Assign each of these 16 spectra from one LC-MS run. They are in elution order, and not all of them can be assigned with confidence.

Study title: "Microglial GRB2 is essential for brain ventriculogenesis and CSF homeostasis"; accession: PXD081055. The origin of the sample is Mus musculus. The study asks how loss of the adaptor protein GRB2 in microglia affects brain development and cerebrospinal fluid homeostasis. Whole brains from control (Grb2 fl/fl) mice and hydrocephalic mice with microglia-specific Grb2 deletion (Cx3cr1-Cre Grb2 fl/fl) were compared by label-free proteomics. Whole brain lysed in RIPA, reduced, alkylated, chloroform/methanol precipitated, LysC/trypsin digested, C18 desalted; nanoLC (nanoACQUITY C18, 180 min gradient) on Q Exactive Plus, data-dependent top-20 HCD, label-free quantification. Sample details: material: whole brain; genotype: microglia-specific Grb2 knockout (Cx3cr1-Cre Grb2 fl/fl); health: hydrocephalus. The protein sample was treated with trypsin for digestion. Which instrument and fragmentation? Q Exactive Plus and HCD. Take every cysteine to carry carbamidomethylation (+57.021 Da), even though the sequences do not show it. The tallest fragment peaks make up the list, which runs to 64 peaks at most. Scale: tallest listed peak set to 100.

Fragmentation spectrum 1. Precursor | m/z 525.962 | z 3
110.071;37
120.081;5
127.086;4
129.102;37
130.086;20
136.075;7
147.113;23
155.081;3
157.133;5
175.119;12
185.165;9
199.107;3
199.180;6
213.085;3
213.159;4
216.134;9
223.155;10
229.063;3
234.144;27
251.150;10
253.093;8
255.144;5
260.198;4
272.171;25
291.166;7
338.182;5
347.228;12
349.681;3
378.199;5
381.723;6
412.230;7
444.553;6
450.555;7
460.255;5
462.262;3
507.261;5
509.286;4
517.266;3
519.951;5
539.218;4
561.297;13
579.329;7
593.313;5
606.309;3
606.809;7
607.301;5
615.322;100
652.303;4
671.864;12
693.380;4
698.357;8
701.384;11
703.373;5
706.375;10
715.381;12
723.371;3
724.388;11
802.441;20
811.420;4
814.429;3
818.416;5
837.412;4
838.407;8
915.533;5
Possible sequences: {"GPTRPPRPGTPDLSK": "90%"}
Mods: none; Calculated monoisotopic mass: 1574.8529 Da; Share of listed intensity explained: 49%; Protein match: WD repeat-containing protein 7 (Wdr7, Q920I9)
Explained peaks:
127.09 → a2
129.10 → y1-H2O
130.09 → y1-NH3
147.11 → y1
155.08 → b2
199.11 → internal-PT
213.09 → internal-PD
216.13 → y2-H2O
234.14 → y2
255.14 → b5++
347.23 → y3
381.72 → b7++
412.23 → b4
509.29 → b5
519.95 → precursor-H2O+++
606.81 → b12-NH3++
615.32 → b12++
671.86 → b13++
706.38 → b14-H2O++
715.38 → b14++
814.43 → y8

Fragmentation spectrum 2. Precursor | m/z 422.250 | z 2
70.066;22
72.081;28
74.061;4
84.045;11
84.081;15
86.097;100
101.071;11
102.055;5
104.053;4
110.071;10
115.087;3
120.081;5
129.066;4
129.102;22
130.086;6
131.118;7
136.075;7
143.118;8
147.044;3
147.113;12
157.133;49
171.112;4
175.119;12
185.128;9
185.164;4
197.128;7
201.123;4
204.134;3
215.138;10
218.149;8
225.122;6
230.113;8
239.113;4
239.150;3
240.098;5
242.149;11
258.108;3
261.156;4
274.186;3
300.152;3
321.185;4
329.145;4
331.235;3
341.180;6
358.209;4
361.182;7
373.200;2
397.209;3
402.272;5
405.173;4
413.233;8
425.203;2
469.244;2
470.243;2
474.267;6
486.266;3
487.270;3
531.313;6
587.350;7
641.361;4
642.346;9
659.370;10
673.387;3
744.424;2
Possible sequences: {"AIQEALAK": "90%", "VAEVALNK": "5%"}
Mods: none; Calculated monoisotopic mass: 842.4862 Da; Share of listed intensity explained: 59%
Explained peaks (best match):
84.05 → imm(E-H2O)
84.08 → imm(K-NH3)
86.10 → imm(L/I)
101.07 → imm(Q)
102.06 → imm(E)
129.10 → y1-H2O
130.09 → y1-NH3
147.11 → y1
157.13 → a2
185.13 → b2
201.12 → y2-NH3
218.15 → y2
230.11 → internal-QE-CO
240.10 → internal-QE-H2O
242.15 → internal-IQ
258.11 → internal-QE
321.19 → y6-H2O++
329.15 → internal-QEA
331.24 → y3
402.27 → y4
425.20 → b4-NH3
531.31 → y5
641.36 → y6-H2O
642.35 → y6-NH3
659.37 → y6

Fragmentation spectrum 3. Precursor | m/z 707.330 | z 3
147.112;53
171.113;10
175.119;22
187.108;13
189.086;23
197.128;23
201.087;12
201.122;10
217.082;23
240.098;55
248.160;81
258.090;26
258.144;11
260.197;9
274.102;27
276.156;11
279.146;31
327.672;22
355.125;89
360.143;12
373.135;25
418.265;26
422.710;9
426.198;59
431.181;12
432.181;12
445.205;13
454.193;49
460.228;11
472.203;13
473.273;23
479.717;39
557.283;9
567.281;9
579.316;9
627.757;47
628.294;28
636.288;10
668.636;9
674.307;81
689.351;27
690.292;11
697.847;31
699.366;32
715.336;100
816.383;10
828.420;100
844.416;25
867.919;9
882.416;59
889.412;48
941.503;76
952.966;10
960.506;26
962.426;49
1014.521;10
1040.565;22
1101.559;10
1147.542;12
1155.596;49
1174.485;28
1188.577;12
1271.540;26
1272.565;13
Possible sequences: {"VPCSTSYHSSGLHSSDGITK": "90%"}
Mods: only the fixed ones; Calculated monoisotopic mass: 2118.9640 Da; Share of listed intensity explained: 26%; Protein match: Phosphatase and actin regulator 1 (Phactr1, Q2M3X8)
Explained peaks:
147.11 → y1
197.13 → b2
201.12 → y4-NH3++
248.16 → y2
258.14 → y5-H2O++
418.27 → y4
422.71 → y8++
674.31 → y19+++
689.35 → y7-H2O
844.42 → y8
882.42 → y17++
962.43 → y18++
1014.52 → y10
1101.56 → y11
1188.58 → y12
Further peaks fit a co-eluting peptide: GHPAPPPPPPPQEEEEEER [z=3] - y1 175.12, b5 460.23, b6 557.28, y9 1174.49, y10 1271.54

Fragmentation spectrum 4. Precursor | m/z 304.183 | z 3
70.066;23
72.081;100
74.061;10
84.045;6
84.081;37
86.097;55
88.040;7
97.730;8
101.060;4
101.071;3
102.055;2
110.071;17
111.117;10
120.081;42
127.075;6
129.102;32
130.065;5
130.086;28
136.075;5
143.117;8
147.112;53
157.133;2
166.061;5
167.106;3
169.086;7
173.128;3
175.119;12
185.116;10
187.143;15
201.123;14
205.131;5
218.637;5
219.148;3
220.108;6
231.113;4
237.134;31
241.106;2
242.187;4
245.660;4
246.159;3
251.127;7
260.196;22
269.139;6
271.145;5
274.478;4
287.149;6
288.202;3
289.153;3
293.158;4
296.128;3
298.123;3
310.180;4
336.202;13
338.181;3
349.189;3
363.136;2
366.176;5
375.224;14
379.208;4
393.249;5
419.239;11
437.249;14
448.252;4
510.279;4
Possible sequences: {"VHVTVDLK": "99%"}
Mods: none; Calculated monoisotopic mass: 909.5284 Da; Share of listed intensity explained: 62%; Protein match: GDP-mannose 4,6 dehydratase (Gmds, Q8K0C9)
Explained peaks:
72.08 → imm(V)
74.06 → y1++
84.08 → imm(K-NH3)
86.10 → imm(L/I)
88.04 → imm(D)
110.07 → imm(H)
129.10 → y1-H2O
130.09 → y1-NH3
147.11 → y1
173.13 → internal-VT-CO
201.12 → internal-VT
237.13 → b2
242.19 → y2-H2O
260.20 → y2
336.20 → b3
338.18 → internal-HVT
375.22 → y3
419.24 → b4-H2O
437.25 → b4

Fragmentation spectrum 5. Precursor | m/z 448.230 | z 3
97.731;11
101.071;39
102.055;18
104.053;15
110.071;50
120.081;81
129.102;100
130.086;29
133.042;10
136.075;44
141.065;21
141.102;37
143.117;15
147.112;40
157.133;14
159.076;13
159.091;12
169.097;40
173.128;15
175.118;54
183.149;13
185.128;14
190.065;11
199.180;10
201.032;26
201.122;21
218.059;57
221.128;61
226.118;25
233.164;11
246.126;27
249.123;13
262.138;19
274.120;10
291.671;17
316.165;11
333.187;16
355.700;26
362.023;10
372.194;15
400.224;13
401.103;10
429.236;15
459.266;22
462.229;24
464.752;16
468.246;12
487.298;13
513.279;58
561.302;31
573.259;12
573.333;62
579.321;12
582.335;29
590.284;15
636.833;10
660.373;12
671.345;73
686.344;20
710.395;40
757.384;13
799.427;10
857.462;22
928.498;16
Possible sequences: {"GCVPAFHGIVER picked at isotope +1": "90%"}
Mods: only the fixed ones; Calculated monoisotopic mass: 1340.6659 Da; Share of listed intensity explained: 34%
Explained peaks:
102.06 → imm(E)
110.07 → imm(H)
120.08 → imm(F)
133.04 → imm(C(cam))
175.12 → y1
190.07 → a2
218.06 → b2
316.17 → internal-PAF
355.70 → y6++
429.24 → y7++
464.75 → y8++
513.28 → y9++
573.33 → y5
710.40 → y6
857.46 → y7
928.50 → y8

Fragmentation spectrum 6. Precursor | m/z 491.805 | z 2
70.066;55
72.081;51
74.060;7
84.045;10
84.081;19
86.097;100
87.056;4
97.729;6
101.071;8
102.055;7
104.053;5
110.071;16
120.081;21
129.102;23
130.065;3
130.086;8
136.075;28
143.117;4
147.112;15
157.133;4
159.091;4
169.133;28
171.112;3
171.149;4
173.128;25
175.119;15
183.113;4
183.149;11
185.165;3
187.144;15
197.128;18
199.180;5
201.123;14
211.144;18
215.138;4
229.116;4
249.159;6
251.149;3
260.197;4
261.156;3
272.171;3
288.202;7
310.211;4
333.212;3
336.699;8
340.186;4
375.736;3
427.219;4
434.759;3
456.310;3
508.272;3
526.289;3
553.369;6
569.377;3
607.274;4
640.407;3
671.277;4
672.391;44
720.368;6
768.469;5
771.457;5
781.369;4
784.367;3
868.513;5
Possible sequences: {"TIQALALPR": "70%", "LPVPLESVK picked at isotope +1": "10%", "something unlisted": "20%"}
Explained peaks (best match):
70.07 → imm(P)
74.06 → a1
84.05 → imm(Q-NH3)
86.10 → imm(L/I)
101.07 → imm(Q)
175.12 → y1
187.14 → a2
197.13 → b2-H2O
215.14 → b2
272.17 → y2
569.38 → y5
640.41 → y6
768.47 → y7

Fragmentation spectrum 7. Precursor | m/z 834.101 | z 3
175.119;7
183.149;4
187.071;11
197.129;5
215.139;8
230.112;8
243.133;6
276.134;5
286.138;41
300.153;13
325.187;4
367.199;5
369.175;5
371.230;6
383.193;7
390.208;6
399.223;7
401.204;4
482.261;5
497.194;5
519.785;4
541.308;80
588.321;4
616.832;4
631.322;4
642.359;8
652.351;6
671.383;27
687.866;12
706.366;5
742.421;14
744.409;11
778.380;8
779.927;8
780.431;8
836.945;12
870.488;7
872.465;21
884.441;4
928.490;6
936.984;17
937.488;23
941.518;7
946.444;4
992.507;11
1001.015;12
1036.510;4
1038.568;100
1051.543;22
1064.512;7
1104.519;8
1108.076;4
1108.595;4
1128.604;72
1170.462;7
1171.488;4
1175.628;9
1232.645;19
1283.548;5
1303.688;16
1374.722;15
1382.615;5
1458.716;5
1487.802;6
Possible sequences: {"VGELTQEANALAAGHPAQAPAINTR": "99%"}
Mods: none; Calculated monoisotopic mass: 2499.2830 Da; Share of listed intensity explained: 66%; Protein match: Spectrin beta chain (Sptbn2, Q68FG2)
Explained peaks:
175.12 → y1
187.07 → internal-GE
197.13 → internal-LT-H2O
215.14 → internal-LT
230.11 → internal-TQ
243.13 → internal-EL
286.14 → b3
300.15 → internal-GEL
371.23 → a4
390.21 → y3
399.22 → b4
401.20 → internal-GELT
482.26 → b5-H2O
519.79 → y10++
588.32 → y11++
616.83 → y12++
652.35 → y13++
671.38 → y6
687.87 → y14++
742.42 → y7
744.41 → y15++
779.93 → y16++
780.43 → y16++ M+1
836.95 → y17++
870.49 → y8
872.47 → y18++
936.98 → y19++
937.49 → y19++ M+1
941.52 → y9
992.51 → y20-NH3++
1001.02 → y20++
1038.57 → y10
1051.54 → y21++
1108.08 → y22++
1175.63 → y11
1232.65 → y12
1303.69 → y13
1374.72 → y14
1487.80 → y15

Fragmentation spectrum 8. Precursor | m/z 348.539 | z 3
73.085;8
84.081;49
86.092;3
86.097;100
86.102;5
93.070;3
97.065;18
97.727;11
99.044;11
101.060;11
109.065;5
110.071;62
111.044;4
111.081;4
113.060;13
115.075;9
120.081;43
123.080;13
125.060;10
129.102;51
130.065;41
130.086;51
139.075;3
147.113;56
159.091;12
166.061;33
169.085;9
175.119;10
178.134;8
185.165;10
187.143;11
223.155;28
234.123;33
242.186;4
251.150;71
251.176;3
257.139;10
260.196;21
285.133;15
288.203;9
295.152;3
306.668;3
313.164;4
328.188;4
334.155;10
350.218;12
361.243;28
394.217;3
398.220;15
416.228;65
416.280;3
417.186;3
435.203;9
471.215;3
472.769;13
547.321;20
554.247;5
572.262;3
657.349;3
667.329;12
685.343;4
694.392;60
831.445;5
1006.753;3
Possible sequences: {"VLHFWTLK": "99%"}
Mods: none; Calculated monoisotopic mass: 1042.5964 Da; Share of listed intensity explained: 71%; Protein match: Kalirin (Kalrn, A2CG49)
Explained peaks:
84.08 → imm(K-NH3)
86.10 → imm(L/I)
110.07 → imm(H)
120.08 → imm(F)
129.10 → y1-H2O
130.09 → y1-NH3
147.11 → y1
159.09 → imm(W)
185.17 → a2
223.16 → internal-LH-CO
242.19 → y2-H2O
251.15 → internal-LH
257.14 → internal-HF-CO
260.20 → y2
285.13 → internal-HF
334.16 → internal-FW
350.22 → b3
361.24 → y3
398.22 → internal-LHF
416.23 → y6++
435.20 → internal-FWT
471.22 → internal-HFW
472.77 → y7++
547.32 → y4
572.26 → internal-HFWT
694.39 → y5
831.45 → y6

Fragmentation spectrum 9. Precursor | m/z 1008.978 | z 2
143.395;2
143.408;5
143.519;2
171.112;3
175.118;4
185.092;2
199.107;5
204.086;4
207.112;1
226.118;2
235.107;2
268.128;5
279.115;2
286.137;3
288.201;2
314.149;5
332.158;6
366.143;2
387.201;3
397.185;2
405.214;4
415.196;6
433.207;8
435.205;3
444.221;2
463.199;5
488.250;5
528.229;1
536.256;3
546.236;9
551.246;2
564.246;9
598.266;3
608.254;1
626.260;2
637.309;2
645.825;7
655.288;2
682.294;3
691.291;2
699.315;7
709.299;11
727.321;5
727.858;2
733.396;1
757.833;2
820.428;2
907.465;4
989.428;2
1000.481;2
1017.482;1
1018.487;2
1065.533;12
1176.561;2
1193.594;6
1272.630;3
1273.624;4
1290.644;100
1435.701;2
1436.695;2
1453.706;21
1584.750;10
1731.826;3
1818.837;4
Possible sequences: {"TPSFMYPQGTSSSQMVLR": "99%"}
Mods: none; Calculated monoisotopic mass: 2015.9445 Da; Share of listed intensity explained: 81%; Protein match: Neurofascin (Nfasc, Q810U3)
Explained peaks:
171.11 → a2
175.12 → y1
185.09 → internal-PS
199.11 → b2
207.11 → internal-SF-CO
226.12 → internal-PQ
235.11 → internal-SF
268.13 → b3-H2O
279.12 → internal-FM
286.14 → b3
288.20 → y2
314.15 → internal-PSF-H2O
332.16 → internal-PSF
405.21 → a4
415.20 → b4-H2O
433.21 → b4
463.20 → internal-PSFM
536.26 → a5
546.24 → b5-H2O
564.25 → b5
626.26 → internal-PSFMY
637.31 → y12-NH3++
645.83 → y12++
709.30 → b6-H2O
733.40 → y6
820.43 → y7
907.47 → y8
1065.53 → y10
1176.56 → y11-NH3
1193.59 → y11
1272.63 → y12-H2O
1273.62 → y12-NH3
1290.64 → y12
1435.70 → y13-H2O
1436.70 → y13-NH3
1453.71 → y13
1584.75 → y14
1731.83 → y15
1818.84 → y16

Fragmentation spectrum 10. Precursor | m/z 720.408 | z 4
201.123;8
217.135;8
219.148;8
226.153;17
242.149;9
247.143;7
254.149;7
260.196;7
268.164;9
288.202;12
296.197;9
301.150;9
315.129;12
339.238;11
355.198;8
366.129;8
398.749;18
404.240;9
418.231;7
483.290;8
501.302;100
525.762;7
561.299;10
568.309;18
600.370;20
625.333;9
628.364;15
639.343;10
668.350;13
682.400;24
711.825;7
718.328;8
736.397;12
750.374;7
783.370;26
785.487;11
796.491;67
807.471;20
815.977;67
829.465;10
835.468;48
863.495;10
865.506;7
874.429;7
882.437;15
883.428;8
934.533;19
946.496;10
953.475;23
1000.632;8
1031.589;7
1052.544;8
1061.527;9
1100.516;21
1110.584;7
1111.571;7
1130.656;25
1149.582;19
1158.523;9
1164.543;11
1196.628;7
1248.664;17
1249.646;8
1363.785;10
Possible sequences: {"GQEPLKDQGPVVPGLPKDQVPVVPGSLK": "90%"}
Mods: none; Calculated monoisotopic mass: 2877.5964 Da; Share of listed intensity explained: 55%; Protein match: Microtubule-associated protein 6 (Map6, Q7TSJ2)
Explained peaks:
201.12 → internal-SL
226.15 → internal-PK
242.15 → y5-H2O++
254.15 → internal-GPV
260.20 → y2
268.16 → internal-PGL
296.20 → internal-PVV
315.13 → b3
339.24 → internal-PLK
355.20 → internal-PGSL
398.75 → y8++
483.29 → y5-H2O
501.30 → y5
525.76 → b10++
568.31 → internal-PKDQV
600.37 → y6
639.34 → internal-PLKDQG
682.40 → y13++
750.37 → b7-H2O
796.49 → y8
807.47 → y16-NH3++
815.98 → y16++
865.51 → y17++
953.48 → b9
1149.58 → b11
1248.66 → b12
1363.79 → y13

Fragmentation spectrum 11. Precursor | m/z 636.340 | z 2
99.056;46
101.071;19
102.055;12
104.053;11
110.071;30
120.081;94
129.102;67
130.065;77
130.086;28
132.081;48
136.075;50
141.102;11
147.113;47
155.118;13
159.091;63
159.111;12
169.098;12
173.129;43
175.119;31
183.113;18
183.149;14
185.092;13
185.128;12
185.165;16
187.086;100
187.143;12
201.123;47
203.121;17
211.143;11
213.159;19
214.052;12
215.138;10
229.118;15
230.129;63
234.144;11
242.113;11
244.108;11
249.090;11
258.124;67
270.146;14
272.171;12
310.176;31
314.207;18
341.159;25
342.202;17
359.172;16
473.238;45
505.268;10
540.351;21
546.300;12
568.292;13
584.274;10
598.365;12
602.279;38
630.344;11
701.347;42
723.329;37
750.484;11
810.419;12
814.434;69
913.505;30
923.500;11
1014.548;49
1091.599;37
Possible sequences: {"AWTVLVEYYK": "99%"}
Mods: none; Calculated monoisotopic mass: 1270.6598 Da; Share of listed intensity explained: 44%; Protein match: Bifunctional 3'-phosphoadenosine 5'-phosphosulfate synthase 1 (Papss1, Q60967)
Explained peaks:
102.06 → imm(E)
129.10 → y1-H2O
130.09 → y1-NH3
136.08 → imm(Y)
147.11 → y1
159.09 → imm(W)
230.13 → a2
258.12 → b2
310.18 → y2
314.21 → internal-TVL
341.16 → b3-H2O
342.20 → internal-LVE
359.17 → b3
473.24 → y3
505.27 → internal-LVEY
584.27 → y4-H2O
602.28 → y4
701.35 → y5
814.43 → y6
913.51 → y7
1014.55 → y8

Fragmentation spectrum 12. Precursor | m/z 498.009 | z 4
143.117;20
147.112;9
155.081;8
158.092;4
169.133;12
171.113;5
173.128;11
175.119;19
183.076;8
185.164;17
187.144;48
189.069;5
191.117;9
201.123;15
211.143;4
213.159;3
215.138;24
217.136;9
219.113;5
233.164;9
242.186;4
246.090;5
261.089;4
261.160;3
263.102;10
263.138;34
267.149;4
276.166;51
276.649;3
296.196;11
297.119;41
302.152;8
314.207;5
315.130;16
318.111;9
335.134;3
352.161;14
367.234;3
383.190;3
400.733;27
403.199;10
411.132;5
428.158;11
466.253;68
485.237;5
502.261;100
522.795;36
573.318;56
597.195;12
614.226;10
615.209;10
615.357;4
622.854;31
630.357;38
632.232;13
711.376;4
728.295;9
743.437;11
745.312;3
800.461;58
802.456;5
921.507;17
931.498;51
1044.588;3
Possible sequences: {"EANMEGIVTIMGLKPETR": "99%"}
Mods: none; Calculated monoisotopic mass: 1988.0071 Da; Share of listed intensity explained: 82%; Protein match: Neural cell adhesion molecule 1 (Ncam1, P13595)
Explained peaks:
143.12 → internal-GI-CO
158.09 → y1-NH3
171.11 → internal-GI
173.13 → internal-VT-CO
175.12 → y1
183.08 → b2-H2O
185.16 → internal-IV-CO
187.14 → internal-TI-CO
189.07 → internal-MG
201.12 → internal-VT
213.16 → internal-IV
215.14 → internal-TI
242.19 → internal-LK
246.09 → internal-NM
261.09 → internal-ME
276.17 → y2
296.20 → internal-IVT-H2O
297.12 → b3-H2O
302.15 → internal-IMG
314.21 → internal-IVT
315.13 → b3
318.11 → internal-MEG
400.73 → y7++
403.20 → internal-TIMG
428.16 → b4-H2O
466.25 → y8++
485.24 → y4-NH3
502.26 → y4
522.80 → y9++
573.32 → y10++
614.23 → b6-H2O
615.21 → b6-NH3
622.85 → y11++
630.36 → y5
632.23 → b6
728.30 → b7-NH3
743.44 → y6
745.31 → b7
800.46 → y7
931.50 → y8
1044.59 → y9

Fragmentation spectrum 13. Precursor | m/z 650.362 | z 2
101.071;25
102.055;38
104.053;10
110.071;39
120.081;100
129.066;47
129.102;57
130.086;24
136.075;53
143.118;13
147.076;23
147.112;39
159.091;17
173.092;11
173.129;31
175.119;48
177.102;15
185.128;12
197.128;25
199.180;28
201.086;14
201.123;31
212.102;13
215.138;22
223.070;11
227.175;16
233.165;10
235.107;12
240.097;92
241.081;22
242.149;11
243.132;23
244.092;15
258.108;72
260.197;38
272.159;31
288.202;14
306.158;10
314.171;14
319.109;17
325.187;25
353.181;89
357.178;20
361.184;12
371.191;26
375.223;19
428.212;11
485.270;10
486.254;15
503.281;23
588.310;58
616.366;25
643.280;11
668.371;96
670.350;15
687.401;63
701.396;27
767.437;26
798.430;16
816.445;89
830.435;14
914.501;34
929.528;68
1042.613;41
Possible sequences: {"EQLLEALQDLK": "99%"}
Mods: none; Calculated monoisotopic mass: 1298.7082 Da; Share of listed intensity explained: 55%; Protein match: U8 snoRNA-decapping enzyme (Nudt16, Q6P3D0)
Explained peaks:
101.07 → imm(Q)
102.06 → a1
129.10 → y1-H2O
130.09 → y1-NH3
147.11 → y1
173.09 → internal-EA-CO
185.13 → internal-AL
199.18 → internal-LL-CO
201.09 → internal-EA
215.14 → internal-LE-CO
227.18 → internal-LL
240.10 → b2-H2O
241.08 → b2-NH3
242.15 → internal-QL
243.13 → internal-LE
244.09 → internal-QD
258.11 → b2
260.20 → y2
314.17 → internal-LEA
353.18 → b3-H2O
357.18 → internal-LQD
371.19 → b3
375.22 → y3
428.21 → internal-ALQD
485.27 → y4-H2O
486.25 → y4-NH3
503.28 → y4
616.37 → y5
687.40 → y6
798.43 → y7-H2O
816.45 → y7
929.53 → y8
1042.61 → y9
Further peaks fit a co-eluting peptide: TGLLFVPPAIDR [z=2] - y1 175.12, b3 272.16, y6 668.37, y7 767.44, y8 914.50

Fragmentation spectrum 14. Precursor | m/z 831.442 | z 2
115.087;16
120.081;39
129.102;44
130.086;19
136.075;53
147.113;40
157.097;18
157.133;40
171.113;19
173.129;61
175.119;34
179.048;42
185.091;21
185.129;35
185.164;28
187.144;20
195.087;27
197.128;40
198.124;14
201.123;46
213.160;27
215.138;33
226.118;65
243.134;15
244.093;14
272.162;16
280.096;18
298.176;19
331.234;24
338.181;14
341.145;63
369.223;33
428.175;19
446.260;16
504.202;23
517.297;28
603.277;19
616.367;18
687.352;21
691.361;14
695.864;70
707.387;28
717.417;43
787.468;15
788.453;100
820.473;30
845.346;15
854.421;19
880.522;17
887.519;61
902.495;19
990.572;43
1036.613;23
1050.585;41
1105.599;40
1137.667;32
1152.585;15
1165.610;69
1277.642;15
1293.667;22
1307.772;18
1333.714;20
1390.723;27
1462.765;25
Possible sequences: {"ALSPQDYVATVADALK": "99%"}
Mods: none; Calculated monoisotopic mass: 1660.8672 Da; Share of listed intensity explained: 46%; Protein match: Solute carrier family 12 member 9 (Slc12a9, Q99MR3)
Explained peaks:
129.10 → y1-H2O
130.09 → y1-NH3
136.08 → imm(Y)
147.11 → y1
157.13 → a2
185.13 → b2
272.16 → b3
298.18 → internal-LSP
331.23 → y3
341.15 → internal-PQD
428.18 → internal-SPQD
446.26 → y4
517.30 → y5
603.28 → internal-PQDYV
616.37 → y6
687.35 → y13-NH3++
695.86 → y13++
717.42 → y7
788.45 → y8
887.52 → y9
1050.59 → y10
1165.61 → y11
1293.67 → y12
1390.72 → y13

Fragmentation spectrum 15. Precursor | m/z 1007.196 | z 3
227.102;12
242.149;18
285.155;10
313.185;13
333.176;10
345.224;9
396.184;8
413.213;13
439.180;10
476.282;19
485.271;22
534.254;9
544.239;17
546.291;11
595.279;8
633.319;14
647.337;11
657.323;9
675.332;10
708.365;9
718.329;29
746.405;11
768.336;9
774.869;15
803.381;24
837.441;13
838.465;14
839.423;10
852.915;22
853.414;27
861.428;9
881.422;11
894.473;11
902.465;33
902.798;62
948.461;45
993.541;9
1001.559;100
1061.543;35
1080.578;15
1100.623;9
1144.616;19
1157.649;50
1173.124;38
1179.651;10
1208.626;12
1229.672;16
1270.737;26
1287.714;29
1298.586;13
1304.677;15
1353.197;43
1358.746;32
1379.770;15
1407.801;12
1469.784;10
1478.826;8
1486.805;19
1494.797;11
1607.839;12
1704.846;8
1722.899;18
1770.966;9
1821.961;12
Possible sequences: {"TPESFLGPNAALVDLDSLVSRPGPTPPGSK": "90%"}
Mods: none; Calculated monoisotopic mass: 3018.5662 Da; Share of listed intensity explained: 22%; Protein match: Epsin-1 (Epn1, Q80VP1)
Explained peaks:
285.16 → y6-NH3++
485.27 → y5
544.24 → b5-H2O
647.34 → a6
657.32 → b6-H2O
675.33 → b6
837.44 → y9
993.54 → y10
1080.58 → y11
1144.62 → y23++
1173.12 → y24++
1179.65 → y12
1208.63 → b24-H2O++
1229.67 → y25++
1379.77 → y14
1494.80 → y15
1722.90 → y17
1821.96 → y18

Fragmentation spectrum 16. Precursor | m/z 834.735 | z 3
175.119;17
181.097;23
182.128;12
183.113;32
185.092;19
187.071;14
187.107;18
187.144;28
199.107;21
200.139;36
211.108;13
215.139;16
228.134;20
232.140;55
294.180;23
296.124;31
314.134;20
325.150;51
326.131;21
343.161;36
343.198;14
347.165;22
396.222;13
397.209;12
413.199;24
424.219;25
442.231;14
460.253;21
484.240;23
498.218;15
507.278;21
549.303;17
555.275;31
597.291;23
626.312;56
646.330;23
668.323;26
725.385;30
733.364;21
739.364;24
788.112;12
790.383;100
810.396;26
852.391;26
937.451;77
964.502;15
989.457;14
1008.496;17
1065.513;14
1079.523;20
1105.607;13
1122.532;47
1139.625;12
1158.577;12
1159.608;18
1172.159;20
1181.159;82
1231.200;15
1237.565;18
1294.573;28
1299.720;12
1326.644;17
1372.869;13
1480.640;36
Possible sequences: {"(ac)-AAPSEVAAAVLGEGDGGAFGSWLDGR": "99%"}
Mods: acetylation on the N-terminus; Calculated monoisotopic mass: 2501.1823 Da; Share of listed intensity explained: 47%; Protein match: Coiled-coil domain-containing protein 43 (Ccdc43, Q9CR29)
Explained peaks:
175.12 → y1
185.09 → b2
232.14 → y2
296.12 → internal-PSE-H2O
314.13 → internal-PSE
347.17 → y3
413.20 → internal-PSEV
460.25 → y4
484.24 → internal-PSEVA
498.22 → b5
555.28 → internal-PSEVAA
597.29 → b6
646.33 → y5
668.32 → b7
733.36 → y6
739.36 → b8
790.38 → y7
810.40 → b9
937.45 → y8
1008.50 → y9
1065.51 → y10
1122.53 → y11
1237.57 → y12
1294.57 → y13
1480.64 → y15